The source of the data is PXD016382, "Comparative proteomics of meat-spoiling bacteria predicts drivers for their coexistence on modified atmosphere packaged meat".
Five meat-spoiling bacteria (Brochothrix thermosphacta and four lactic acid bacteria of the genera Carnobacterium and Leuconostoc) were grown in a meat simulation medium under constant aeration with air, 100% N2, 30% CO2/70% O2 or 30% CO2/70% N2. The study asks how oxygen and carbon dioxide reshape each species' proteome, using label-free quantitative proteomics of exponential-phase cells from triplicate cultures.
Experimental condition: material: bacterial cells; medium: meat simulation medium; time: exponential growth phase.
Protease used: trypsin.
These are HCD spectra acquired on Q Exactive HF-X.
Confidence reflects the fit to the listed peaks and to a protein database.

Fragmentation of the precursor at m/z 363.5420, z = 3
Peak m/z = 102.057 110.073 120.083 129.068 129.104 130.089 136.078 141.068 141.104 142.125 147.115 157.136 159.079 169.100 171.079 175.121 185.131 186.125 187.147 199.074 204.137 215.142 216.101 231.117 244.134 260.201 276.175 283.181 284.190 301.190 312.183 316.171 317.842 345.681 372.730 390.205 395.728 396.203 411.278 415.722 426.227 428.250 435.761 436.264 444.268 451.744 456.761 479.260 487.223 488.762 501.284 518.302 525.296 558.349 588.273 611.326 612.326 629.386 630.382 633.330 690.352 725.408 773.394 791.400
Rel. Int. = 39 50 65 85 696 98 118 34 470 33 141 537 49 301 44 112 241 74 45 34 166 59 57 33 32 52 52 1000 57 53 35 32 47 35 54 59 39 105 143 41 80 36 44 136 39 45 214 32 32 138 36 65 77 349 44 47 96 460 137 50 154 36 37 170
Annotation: 147.115 y1, 204.137 y2, 390.205 y4, 518.302 y5, 633.330 y6, 690.352 y7, 345.681 y7^2, 791.400 y8, 396.203 y8^2, 185.131 b2, 129.104 y1-H2O, 130.089 y1-NH3, 186.125 y2-H2O, 773.394 y8-H2O, 479.260 y10-H2O^2, 157.136 a2
Matches:
1. IALTGN[+0.9840]KADGK [0.99]
Elemental formula: C46H81N13O17; Calculated mass: 1087.5873 Da; Share of listed intensity explained: 33%; Cleavages seen: 8 of 10; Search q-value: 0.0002; Source protein: Large ribosomal subunit protein uL13 (rplM, A0A1D2KUI6); Residues: 63-73; Stretches of unproven order: I1-A2, A8-D9